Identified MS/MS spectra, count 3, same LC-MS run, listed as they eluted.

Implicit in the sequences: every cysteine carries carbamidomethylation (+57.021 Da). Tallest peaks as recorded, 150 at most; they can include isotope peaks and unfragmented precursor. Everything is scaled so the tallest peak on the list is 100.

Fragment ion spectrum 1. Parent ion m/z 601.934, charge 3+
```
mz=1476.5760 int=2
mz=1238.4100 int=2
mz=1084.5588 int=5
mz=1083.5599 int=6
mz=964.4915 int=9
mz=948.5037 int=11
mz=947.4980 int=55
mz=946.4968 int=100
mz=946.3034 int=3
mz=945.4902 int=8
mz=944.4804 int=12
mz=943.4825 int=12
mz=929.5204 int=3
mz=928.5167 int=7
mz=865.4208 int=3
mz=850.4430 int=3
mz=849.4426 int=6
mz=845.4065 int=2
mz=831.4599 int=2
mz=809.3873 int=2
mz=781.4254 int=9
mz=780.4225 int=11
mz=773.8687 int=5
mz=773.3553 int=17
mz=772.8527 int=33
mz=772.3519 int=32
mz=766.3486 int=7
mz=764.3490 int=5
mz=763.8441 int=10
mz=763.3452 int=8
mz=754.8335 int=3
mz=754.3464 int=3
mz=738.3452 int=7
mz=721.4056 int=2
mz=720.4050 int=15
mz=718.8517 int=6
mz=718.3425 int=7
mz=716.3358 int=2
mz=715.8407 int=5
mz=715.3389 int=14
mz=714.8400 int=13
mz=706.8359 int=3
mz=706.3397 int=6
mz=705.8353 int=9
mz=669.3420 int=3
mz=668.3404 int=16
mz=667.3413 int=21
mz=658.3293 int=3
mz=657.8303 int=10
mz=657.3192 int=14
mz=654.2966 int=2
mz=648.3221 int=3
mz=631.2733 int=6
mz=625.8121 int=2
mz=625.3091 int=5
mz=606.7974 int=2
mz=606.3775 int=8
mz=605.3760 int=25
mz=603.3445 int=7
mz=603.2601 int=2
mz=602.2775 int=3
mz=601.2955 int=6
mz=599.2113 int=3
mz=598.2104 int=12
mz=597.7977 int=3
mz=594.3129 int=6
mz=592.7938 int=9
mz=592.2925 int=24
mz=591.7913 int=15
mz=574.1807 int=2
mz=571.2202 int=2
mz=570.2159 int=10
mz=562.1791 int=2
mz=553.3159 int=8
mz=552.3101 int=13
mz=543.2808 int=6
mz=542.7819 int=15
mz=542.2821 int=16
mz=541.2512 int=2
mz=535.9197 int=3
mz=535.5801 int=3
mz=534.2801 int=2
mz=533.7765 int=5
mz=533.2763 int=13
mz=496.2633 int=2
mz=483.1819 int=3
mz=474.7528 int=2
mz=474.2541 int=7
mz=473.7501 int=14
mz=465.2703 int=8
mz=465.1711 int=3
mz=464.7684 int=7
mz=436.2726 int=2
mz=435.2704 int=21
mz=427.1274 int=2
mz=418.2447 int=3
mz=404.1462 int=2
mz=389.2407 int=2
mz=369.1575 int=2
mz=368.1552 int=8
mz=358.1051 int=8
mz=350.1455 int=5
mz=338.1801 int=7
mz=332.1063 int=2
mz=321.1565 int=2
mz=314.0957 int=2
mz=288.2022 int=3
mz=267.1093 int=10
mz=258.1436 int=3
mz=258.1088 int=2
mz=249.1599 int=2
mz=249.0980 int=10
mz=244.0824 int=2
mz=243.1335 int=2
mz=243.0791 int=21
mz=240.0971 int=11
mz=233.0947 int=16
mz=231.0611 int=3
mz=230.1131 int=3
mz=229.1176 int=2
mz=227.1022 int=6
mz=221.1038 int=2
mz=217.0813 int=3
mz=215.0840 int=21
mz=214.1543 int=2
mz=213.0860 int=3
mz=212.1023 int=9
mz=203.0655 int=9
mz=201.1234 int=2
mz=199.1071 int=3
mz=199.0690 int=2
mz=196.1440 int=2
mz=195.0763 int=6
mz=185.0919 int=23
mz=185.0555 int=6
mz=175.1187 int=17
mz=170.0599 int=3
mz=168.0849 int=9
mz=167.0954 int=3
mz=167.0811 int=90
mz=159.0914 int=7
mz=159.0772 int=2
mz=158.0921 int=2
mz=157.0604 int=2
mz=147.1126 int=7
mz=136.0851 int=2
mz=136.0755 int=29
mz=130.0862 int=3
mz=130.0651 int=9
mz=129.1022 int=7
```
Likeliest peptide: EMDDTEHPEDGIFIR [99%]
Matched intensity: 46%
Labelled peaks:
946.4968 y8
947.4980 y8 iso1
772.8527 y13++ iso1
772.3519 y13++
605.3760 y5
243.0791 b2-H2O
435.2704 y3
175.1187 y1
773.3553 y13++ iso2
542.2821 y9++
233.0947 a2
720.4050 y6
542.7819 y9++ iso1
715.3389 y12++ iso1
473.7501 y8++
533.2763 y9-H2O++
714.8400 y12++
948.5037 y8 iso2
763.8441 y13-NH3++
705.8353 y12-H2O++
763.3452 y13-H2O++
606.3775 y5 iso1
358.1051 b3-H2O
368.1552 int. TEH
474.2541 y8++ iso1
543.2808 y9++ iso2
1083.5599 y9
849.4426 y7
706.3397 y12-H2O++ iso1
715.8407 y12++ iso2
764.3490 y13-NH3++ iso1
1084.5588 y9 iso1
533.7765 y9-H2O++ iso1
350.1455 int. TEH-H2O
483.1819 int. DTEH
648.3221 y11-H2O++
706.8359 y12-H2O++ iso2
597.7977 y10-H2O++
288.2022 y2
850.4430 y7 iso1
418.2447 y3-NH3
574.1807 b5-H2O
606.7974 y10++
721.4056 y6 iso1
436.2726 y3 iso1
332.1063 int. DDT
244.0824 b2-H2O iso1
534.2801 y9-H2O++ iso2
716.3358 y12++ iso3
474.7528 y8++ iso2
369.1575 int. TEH iso1
158.0921 y1-NH3
314.0957 int. DDT-H2O

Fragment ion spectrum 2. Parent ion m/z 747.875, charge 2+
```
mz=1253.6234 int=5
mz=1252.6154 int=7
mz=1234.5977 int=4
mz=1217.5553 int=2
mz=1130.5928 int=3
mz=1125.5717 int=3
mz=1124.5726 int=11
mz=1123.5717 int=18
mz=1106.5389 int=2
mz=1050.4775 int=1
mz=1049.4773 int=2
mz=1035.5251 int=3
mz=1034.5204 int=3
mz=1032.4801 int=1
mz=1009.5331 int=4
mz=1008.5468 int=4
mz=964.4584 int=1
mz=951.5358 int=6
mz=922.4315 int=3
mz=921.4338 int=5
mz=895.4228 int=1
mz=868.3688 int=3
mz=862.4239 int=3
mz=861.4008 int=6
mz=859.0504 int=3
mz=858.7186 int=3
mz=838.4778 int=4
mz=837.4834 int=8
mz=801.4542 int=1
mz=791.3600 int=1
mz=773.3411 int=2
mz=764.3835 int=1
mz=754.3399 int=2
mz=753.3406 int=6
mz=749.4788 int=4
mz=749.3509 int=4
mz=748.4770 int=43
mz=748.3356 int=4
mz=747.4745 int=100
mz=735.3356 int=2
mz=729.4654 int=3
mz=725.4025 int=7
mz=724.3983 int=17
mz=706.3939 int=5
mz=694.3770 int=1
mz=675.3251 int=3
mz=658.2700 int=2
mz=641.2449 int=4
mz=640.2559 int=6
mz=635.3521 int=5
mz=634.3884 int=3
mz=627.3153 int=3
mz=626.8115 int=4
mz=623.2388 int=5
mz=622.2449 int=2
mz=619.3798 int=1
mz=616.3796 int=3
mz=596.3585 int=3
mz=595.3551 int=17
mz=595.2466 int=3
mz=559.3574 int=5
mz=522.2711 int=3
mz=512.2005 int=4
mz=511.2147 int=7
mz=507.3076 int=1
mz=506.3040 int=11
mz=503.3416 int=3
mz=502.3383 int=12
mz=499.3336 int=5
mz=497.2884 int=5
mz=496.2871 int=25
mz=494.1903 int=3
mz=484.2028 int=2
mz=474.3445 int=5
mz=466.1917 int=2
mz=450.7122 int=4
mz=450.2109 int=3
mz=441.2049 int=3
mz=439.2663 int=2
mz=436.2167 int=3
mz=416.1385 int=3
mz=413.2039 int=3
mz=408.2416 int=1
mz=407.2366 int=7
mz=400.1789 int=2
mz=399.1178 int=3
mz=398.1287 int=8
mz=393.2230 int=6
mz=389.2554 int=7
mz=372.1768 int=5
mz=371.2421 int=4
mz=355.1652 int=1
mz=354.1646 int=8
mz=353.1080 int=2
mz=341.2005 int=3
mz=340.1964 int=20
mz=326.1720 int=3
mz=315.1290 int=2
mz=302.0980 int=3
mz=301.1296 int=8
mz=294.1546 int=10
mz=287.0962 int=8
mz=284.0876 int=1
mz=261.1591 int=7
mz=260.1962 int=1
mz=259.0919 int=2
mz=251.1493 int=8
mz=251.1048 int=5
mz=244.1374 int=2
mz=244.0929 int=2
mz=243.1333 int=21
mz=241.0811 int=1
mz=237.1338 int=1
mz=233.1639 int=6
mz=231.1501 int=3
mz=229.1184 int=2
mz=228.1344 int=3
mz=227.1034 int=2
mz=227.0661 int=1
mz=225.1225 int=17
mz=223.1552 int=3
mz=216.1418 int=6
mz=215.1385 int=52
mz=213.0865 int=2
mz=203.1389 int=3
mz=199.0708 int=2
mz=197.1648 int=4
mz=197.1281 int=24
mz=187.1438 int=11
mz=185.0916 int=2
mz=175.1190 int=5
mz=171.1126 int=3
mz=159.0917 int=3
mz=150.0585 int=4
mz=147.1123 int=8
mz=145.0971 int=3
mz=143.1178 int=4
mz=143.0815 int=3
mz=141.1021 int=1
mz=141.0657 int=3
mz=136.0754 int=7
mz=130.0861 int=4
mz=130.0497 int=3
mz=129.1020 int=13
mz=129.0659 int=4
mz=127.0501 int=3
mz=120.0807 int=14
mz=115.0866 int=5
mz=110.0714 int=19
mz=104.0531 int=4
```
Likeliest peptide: ELEN[Deamidated]GNLEVGVHIA [98%]
Matched intensity: 42%
Labelled peaks:
215.1385 a2
496.2871 y5
243.1333 b2
340.1964 y3
110.0714 Imm-H
1123.5717 y11
225.1225 b2-H2O
595.3551 y6
724.3983 y7
1124.5726 y11 iso1
294.1546 int. GVH
354.1646 b3-H2O
837.4834 y8
251.1493 int. HI
287.0962 int. N[Deamidated]GN
407.2366 int. GVHI
1252.6154 y12
725.4025 y7 iso1
753.3406 b7-H2O
640.2559 b6-H2O
216.1418 a2 iso1
393.2230 int. VGVH
497.2884 y5 iso1
706.3939 y7-H2O
372.1768 b3
1253.6234 y12 iso1
626.8115 y12++
1008.5468 y10
641.2449 b6-NH3
1234.5977 y12-H2O
416.1385 int. EN[Deamidated]GN
596.3585 y6 iso1
223.1552 int. HI-CO
627.3153 y12++ iso1
302.0980 int. EN[Deamidated]G
1125.5717 y11 iso2
203.1389 y2
341.2005 y3 iso1
228.1344 int. NL
229.1184 int. EV
754.3399 b7-H2O iso1
658.2700 b6
244.1374 b2 iso1
439.2663 y4
1106.5389 y11-NH3
237.1338 int. VH
284.0876 int. EN[Deamidated]G-H2O
355.1652 b3-H2O iso1
408.2416 int. GVHI iso1

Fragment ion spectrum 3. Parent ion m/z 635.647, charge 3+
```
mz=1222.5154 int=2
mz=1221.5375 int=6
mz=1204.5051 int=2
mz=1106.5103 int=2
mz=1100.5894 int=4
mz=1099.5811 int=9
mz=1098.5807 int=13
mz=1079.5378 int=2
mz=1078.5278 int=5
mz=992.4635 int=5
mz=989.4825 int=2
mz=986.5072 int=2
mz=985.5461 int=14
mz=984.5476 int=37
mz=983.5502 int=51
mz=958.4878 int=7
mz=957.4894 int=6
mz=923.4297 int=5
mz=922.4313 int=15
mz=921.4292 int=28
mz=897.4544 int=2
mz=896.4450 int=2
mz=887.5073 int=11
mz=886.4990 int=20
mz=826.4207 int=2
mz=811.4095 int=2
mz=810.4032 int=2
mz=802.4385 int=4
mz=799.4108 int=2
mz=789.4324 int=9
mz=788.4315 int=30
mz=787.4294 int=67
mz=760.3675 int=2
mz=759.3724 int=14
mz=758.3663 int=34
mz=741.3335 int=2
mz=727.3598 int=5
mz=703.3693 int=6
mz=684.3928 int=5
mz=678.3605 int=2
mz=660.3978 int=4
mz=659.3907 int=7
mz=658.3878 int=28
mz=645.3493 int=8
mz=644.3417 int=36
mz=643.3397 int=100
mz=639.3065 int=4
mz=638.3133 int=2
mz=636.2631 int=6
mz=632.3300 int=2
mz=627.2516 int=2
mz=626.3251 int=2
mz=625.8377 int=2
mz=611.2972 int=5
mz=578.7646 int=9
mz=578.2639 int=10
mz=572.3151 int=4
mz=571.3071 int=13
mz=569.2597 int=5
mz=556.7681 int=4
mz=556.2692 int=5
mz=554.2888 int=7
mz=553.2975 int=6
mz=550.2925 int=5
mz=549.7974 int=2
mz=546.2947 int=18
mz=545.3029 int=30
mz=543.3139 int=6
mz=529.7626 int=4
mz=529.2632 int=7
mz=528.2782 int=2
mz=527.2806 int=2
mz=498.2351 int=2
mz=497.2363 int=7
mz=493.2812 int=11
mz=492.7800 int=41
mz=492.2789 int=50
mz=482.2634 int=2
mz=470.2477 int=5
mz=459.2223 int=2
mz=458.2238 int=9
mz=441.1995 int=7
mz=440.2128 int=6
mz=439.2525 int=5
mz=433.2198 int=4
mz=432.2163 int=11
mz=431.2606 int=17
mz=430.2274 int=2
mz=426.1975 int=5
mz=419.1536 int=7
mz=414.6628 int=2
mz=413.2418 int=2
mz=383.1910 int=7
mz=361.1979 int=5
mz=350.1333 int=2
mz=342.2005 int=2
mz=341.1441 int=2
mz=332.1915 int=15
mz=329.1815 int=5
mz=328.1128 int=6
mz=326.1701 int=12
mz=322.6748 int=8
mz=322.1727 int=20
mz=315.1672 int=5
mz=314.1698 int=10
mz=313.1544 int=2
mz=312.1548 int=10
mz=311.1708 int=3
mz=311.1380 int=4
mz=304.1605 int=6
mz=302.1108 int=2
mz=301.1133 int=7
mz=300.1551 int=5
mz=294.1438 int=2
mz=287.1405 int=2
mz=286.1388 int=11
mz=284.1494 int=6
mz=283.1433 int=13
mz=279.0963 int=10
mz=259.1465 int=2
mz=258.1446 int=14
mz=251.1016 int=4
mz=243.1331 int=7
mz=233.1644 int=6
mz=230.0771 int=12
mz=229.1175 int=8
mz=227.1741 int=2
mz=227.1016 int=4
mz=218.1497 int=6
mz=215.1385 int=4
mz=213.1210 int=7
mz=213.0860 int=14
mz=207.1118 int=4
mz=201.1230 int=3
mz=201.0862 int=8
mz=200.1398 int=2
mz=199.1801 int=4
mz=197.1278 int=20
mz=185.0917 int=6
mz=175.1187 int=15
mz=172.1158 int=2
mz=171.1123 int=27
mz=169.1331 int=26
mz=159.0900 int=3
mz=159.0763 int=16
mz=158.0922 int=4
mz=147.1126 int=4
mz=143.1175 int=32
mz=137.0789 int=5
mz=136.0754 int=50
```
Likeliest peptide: SAVAELIDNAYDPDVNAK [99%]
Matched intensity: 37%
Labelled peaks:
643.3397 y6
136.0754 Imm-Y
644.3417 y6 iso1
758.3663 y7
921.4292 y8
322.1727 y6++
431.2606 y4
159.0763 b2
332.1915 y3
922.4313 y8 iso1
759.3724 y7 iso1
258.1446 b3
571.3071 b6
314.1698 int. AEL
312.1548 int. PDV
458.2238 b5
645.3493 y6 iso2
322.6748 y6++ iso1
301.1133 int. DNA
529.2632 y5-NH3
497.2363 int. PDVNA
1221.5375 y11
440.2128 b5-H2O
553.2975 b6-H2O
328.1128 int. DPD
218.1497 y2
543.3139 a6
329.1815 b4
992.4635 y9
315.1672 y3-NH3
137.0789 Imm-Y iso1
684.3928 b7
426.1975 int. PDVN
300.1551 int. VAE
923.4297 y8 iso2
147.1126 y1
572.3151 b6 iso1
201.1230 y2-NH3
311.1708 b4-H2O
413.2418 int. VAEL
430.2274 a5
799.4108 b8
259.1465 b3 iso1
498.2351 int. PDVNA iso1
1106.5103 y10
1204.5051 y11-NH3
342.2005 int. LID
350.1333 int. AYD
741.3335 y7-NH3
200.1398 y2-H2O

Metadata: Sampled organism(s): Homo sapiens. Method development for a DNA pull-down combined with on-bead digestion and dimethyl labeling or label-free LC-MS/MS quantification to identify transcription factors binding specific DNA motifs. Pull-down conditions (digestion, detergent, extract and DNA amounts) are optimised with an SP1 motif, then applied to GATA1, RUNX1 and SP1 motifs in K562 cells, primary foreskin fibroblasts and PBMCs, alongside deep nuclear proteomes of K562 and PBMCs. The fragmentation method was HCD.